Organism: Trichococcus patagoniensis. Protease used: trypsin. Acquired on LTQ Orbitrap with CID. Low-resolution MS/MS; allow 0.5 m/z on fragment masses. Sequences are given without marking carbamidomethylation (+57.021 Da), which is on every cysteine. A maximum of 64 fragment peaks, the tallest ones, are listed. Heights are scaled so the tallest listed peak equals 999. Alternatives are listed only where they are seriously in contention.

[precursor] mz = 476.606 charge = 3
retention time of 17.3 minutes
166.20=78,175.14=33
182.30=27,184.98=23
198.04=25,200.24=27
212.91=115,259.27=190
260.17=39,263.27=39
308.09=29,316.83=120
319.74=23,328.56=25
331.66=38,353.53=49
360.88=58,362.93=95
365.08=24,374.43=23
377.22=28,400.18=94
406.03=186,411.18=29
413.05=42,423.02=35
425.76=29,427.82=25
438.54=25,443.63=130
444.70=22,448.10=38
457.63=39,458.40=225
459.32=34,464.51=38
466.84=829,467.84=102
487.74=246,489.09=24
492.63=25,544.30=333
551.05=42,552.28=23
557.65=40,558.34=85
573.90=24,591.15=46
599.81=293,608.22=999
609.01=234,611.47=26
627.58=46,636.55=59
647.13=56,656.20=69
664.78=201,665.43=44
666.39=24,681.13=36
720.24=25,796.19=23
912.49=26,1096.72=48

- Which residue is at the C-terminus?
  Arginine (R)

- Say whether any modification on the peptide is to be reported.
  The answer is no.

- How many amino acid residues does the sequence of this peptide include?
  12 residues long.

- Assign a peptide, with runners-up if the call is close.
  VLQIVKDDADRR, firm

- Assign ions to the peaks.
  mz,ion
175.14,y1
212.91,b2
259.27,y4 2+
316.83,y5 2+
406.03,y10 3+
443.63,y11 3+
487.74,y8 2+
544.30,y9 2+
599.81,y10-NH3 2+ or y10-H2O 2+
608.22,y10 2+
627.58,b11 2+
664.78,y11 2+